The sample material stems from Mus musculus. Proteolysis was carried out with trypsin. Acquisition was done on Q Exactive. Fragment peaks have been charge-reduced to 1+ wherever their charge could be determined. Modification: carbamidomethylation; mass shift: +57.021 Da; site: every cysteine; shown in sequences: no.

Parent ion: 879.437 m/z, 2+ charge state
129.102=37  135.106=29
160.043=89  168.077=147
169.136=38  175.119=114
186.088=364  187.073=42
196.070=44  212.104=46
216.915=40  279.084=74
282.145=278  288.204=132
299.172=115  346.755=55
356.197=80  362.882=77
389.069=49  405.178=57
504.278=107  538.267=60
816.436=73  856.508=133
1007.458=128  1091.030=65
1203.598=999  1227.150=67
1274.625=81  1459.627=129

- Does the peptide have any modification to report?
  No, none to report.

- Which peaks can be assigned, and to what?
  175.119 is y1; 288.204 is y2; 504.278 is y4; 1007.458 is y9; 1203.598 is y11; 1274.625 is y12; 186.088 is b2; 299.172 is b3; 356.197 is b4; 168.077 is b2-18; 282.145 is b3-17; 538.267 is b6-17

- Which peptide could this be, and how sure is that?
  QGIGQAPVSATEDSEIR
Certainty: near certain

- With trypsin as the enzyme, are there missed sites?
  None were missed.

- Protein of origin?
  AarF domain-containing protein kinase 1 (Adck1, Q9D0L4), residues 391 to 407.